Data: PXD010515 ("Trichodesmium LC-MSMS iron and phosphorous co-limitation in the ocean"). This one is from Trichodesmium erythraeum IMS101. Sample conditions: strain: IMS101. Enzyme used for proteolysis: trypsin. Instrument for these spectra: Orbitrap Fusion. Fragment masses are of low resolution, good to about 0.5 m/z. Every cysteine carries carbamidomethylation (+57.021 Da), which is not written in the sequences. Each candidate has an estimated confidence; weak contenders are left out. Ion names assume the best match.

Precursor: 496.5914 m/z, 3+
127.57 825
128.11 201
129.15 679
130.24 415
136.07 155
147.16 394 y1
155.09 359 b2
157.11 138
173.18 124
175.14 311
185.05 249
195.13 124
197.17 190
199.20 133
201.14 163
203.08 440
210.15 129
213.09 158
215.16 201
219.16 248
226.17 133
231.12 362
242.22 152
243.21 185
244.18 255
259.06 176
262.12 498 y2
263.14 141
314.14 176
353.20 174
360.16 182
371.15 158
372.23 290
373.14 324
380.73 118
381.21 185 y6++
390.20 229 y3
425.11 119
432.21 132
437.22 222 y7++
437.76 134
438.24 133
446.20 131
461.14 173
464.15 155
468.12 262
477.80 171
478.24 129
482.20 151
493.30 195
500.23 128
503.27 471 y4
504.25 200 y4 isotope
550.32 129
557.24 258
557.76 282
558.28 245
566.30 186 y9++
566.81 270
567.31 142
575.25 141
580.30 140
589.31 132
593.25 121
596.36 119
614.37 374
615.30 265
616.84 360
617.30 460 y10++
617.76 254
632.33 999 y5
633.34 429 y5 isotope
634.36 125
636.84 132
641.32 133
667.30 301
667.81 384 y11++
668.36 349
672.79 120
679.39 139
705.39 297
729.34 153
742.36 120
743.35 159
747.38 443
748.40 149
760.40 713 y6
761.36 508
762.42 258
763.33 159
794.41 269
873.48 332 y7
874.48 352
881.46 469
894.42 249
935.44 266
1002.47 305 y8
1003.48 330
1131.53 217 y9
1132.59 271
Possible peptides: {"GPTTEELKELQDK": "very high, 99%"}
Molecular formula: C63H106N16O25 | Theoretical neutral mass: 1486.7515 Da | Precursor mass error: +0.6 ppm | Share of listed intensity explained: 26% | Backbone bonds with an ion: 11 of 12 | Protein: FeMo cofactor biosynthesis protein NifB (Tery_4133, Q10X83) | Residues: 283-295 | Precursor neutral mass: 1486.752 Da | Order taken from the database: G1-P2